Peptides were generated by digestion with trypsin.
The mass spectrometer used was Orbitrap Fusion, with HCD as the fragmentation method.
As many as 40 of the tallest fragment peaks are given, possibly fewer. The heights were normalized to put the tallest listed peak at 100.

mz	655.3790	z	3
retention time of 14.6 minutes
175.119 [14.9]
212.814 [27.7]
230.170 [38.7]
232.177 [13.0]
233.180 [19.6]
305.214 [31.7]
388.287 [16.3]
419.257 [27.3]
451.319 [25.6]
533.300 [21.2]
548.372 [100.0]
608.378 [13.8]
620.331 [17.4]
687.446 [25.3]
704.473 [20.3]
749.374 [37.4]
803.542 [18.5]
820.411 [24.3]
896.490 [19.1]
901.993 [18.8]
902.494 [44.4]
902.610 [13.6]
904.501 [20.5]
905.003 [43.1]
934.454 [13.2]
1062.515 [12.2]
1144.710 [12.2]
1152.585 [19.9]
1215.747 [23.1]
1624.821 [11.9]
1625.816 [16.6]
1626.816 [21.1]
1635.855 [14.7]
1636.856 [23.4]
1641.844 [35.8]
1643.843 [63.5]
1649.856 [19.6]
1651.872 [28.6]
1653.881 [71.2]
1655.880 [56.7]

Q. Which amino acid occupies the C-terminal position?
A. K, that is, lysine.

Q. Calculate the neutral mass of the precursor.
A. 1963.115 Da, found by subtracting 1.00728 from the m/z and multiplying the difference by 3.

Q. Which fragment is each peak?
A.
  451.32 y1 +K[TMTpro]
  548.37 y2 +P
  704.47 y3 +R
  803.54 y4 +V
  902.61 y5 +V
  1144.71 y7 +NQ
  1215.75 y8 +A
  608.38 y8++
  419.26 b1 +[TMTpro]-N
  533.30 b2 +N
  620.33 b3 +S
  749.37 b4 +E
  820.41 b5 +A
  934.45 b6 +N
  1062.52 b7 +Q
  687.45 y3-NH3
  305.21 intact tag

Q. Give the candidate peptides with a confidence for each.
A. [TMTpro]-NNSEANQVVRPK[TMTpro]
Reliability: 0.99

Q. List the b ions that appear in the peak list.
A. b1, b2, b3, b4, b5, b6 and b7.

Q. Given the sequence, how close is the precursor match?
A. The deviation from the calculated m/z of 655.3771 is +2.8 ppm.